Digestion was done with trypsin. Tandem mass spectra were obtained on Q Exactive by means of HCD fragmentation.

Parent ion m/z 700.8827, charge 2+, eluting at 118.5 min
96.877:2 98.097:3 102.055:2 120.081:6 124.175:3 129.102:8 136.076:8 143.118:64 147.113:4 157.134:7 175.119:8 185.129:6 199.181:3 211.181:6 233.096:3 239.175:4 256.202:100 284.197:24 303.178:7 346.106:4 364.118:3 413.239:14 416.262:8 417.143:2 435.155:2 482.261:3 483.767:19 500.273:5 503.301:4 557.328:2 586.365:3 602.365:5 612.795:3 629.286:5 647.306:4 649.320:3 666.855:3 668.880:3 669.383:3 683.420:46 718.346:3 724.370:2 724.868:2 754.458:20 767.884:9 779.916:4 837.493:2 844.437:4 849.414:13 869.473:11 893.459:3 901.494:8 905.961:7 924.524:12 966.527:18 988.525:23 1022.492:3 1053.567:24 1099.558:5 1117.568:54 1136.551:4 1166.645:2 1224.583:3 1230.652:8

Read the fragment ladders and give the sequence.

The uncharged mass of the precursor at m/z 700.8827 (2+) is 1399.751 Da.

The y ladder begins at 19.018 (water plus a proton) and is read from the C-terminus:
y1 175.119: +156.101 = R
y2 303.178: +128.059 = Q
y3 416.262: +113.084 = L/I
y5 586.365: +170.103 = perhaps A + V, or G + L/I (order unknown)
y6 683.420: +97.055 = P
y7 754.458: +71.038 = A
y8 901.494: +147.036 = M(+15.99)
y9 988.525: +87.031 = S
y10 1117.568: +129.043 = E
y11 1230.652: +113.084 = L/I
What is left from the last y ion to MH+: 170.11 = L/I with the terminal +57.02

b-ion series, N-terminus onward, starting at 1.007 (a proton):
b 284.197: +283.190 = residues left unassigned
b 413.239: +129.042 = E
b 500.273: +87.034 = S
b 647.306: +147.033 = M(+15.99)
b 718.346: +71.040 = A

Putting the steps together: (+57.02)-LLESM(+15.99)AP{170.103}LQR. This is not a full sequence. Each L may be isoleucine.

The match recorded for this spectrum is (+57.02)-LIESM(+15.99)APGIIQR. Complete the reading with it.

GI weighs 170.106, for the gap of 170.103.
Its calculated mass is 1399.749 Da, and the precursor gives 1399.751.

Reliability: good, 85%
Peak labels:
- 175.119: y1 +R
- 303.178: y2 +Q
- 416.262: y3 +I
- 586.365: y5 +GI
- 683.420: y6 +P
- 754.458: y7 +A
- 901.494: y8 +M(+15.99)
- 988.525: y9 +S
- 1117.568: y10 +E
- 1230.652: y11 +I
- 284.197: b2 +(+57.02)-LI
- 413.239: b3 +E
- 500.273: b4 +S
- 647.306: b5 +M(+15.99)
- 718.346: b6 +A
- 837.493: y8-CH4SO
- 924.524: y9-CH4SO
- 1053.567: y10-CH4SO
- 1099.558: y10-H2O
- 482.261: b4-H2O
- 143.118: a1
- 256.202: a2
- 668.880: precursor-CH4SO^2
- 346.106: internal ESM(+15.99)-H2O
- 364.118: internal ESM(+15.99)
- 435.155: internal ESM(+15.99)A
- 102.055: imm E
- 669.383: precursor-CH4SO^2+i